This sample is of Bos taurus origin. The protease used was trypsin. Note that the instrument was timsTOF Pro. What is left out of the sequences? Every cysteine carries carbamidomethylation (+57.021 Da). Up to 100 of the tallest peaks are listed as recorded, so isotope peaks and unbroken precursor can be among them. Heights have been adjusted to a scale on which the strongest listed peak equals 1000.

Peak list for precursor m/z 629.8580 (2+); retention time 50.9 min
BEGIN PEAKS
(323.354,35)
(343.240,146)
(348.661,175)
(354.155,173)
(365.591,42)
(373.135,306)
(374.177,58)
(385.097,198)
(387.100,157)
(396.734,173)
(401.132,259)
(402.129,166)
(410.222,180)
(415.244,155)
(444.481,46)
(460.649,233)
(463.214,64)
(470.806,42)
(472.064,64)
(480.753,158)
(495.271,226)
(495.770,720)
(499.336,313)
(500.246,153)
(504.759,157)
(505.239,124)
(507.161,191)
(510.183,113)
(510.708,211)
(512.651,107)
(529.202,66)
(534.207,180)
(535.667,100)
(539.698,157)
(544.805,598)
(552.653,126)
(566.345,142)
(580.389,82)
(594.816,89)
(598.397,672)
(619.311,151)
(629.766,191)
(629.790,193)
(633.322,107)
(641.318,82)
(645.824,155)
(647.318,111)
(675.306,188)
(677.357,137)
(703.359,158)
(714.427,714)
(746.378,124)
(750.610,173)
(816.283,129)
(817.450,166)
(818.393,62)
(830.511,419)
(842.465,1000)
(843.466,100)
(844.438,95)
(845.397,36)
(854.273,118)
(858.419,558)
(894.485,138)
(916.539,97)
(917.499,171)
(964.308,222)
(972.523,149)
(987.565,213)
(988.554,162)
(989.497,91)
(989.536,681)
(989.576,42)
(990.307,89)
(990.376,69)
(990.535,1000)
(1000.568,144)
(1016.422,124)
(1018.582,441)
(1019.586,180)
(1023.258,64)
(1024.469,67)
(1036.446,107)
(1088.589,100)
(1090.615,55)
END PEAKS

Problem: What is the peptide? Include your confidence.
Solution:
  GIVFEDVRVPK, probability 98%

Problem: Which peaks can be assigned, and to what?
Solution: y3 343.240 | y8++ 495.271 | y4 499.336 | internal EDVR 500.246 | y9++ 544.805 | y5 598.397 | y7 842.465 | y7 M+1 843.466 | y8-NH3 972.523 | y8 989.536 | y9 1088.589

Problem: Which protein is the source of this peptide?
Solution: Medium-chain specific acyl-CoA dehydrogenase, mitochondrial (ACADM, Q3SZB4), residues 249 to 259.